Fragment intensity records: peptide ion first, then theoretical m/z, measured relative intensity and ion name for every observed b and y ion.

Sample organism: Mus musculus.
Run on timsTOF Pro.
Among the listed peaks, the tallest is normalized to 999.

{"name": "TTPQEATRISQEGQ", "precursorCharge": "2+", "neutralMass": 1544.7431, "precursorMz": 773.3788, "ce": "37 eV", "peaks": [[333.140, 810, "y3+"], [461.199, 639, "y4+"], [548.231, 423, "y5+"], [557.257, 333, "b5+"], [661.315, 999, "y6+"], [729.341, 513, "b7+"], [817.416, 387, "y7+"], [885.442, 549, "b8+"], [918.464, 855, "y8+"], [989.501, 522, "y9+"], [998.527, 567, "b9+"], [1085.559, 567, "b10+"]]}

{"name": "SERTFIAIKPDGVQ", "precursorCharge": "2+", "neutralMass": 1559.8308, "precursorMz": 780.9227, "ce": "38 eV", "peaks": [[373.183, 659, "b3+"], [515.246, 352, "y5+"], [621.299, 636, "b5+"], [643.341, 806, "y6+"], [734.383, 999, "b6+"], [827.462, 397, "y8+"], [918.504, 386, "b8+"], [1046.599, 613, "b9+"]]}

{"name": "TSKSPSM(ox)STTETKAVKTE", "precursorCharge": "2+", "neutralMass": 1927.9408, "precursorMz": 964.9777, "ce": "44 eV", "peaks": [[377.203, 999, "y3+"], [404.214, 789, "b4+"], [588.299, 862, "b6+"], [675.404, 210, "y6+"], [776.451, 831, "y7+"], [923.414, 620, "b9+"], [1006.542, 231, "y9+"]]}

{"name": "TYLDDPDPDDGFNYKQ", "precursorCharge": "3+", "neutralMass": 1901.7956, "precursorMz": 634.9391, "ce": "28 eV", "peaks": [[350.177, 283, "y5++"], [378.202, 432, "b3+"], [436.201, 537, "y7++"], [438.235, 239, "y3+"], [493.229, 388, "b4+"], [542.241, 999, "y9++"], [552.278, 259, "y4+"], [608.256, 418, "b5+"], [648.281, 259, "y11++"], [699.346, 55, "y5+"], [705.309, 104, "b6+"], [705.794, 363, "y12++"], [756.367, 278, "y6+"], [819.850, 348, "y14++"], [820.336, 601, "b7+"], [871.394, 199, "y7+"], [986.421, 154, "y8+"], [1083.474, 259, "y9+"]]}